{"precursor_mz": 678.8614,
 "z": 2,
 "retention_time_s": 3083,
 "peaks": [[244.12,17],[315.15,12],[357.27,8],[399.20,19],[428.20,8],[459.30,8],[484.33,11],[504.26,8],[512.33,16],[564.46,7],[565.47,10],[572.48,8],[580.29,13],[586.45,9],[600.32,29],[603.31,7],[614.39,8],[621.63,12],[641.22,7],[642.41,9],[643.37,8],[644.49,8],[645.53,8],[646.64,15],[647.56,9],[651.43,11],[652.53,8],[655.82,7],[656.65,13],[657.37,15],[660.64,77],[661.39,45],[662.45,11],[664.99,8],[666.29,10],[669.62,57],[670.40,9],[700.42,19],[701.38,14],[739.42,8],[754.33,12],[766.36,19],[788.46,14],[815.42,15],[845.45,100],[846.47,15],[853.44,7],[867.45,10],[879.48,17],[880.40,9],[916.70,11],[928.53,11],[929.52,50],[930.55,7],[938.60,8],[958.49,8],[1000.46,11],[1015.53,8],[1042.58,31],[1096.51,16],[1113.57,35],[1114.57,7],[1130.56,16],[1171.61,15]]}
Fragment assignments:
mz,ion
244.12,y2+
357.27,y3+
504.26,y4+
603.31,y5+
700.42,y6+
815.42,y7+
929.52,y8+
1042.58,y9+
1171.61,y10+
586.45,y10++
315.15,b3+
428.20,b4+
657.37,b6+
754.33,b7+
853.44,b8+
1000.46,b9+
1113.57,b10+
1096.51,b10-NH3+
669.62,precursor-H2O++
930.55,y8+ isotope
1114.57,b10+ isotope
Proposed peptide: NAEINDPVFIPK
Confidence: 99%
Modified residues: none
Elemental formula: C62H97N15O19
Theoretical neutral mass: 1355.7085 Da
Matched intensity: 35%
Bond coverage: 9 of 11
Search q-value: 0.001
Neutral mass: 1355.708 Da

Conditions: The protein sample was treated with trypsin for digestion. The peptide ions were fragmented by CID; the mass spectrometer was LTQ Orbitrap Velos. Low-resolution MS/MS; allow 0.5 m/z on fragment masses.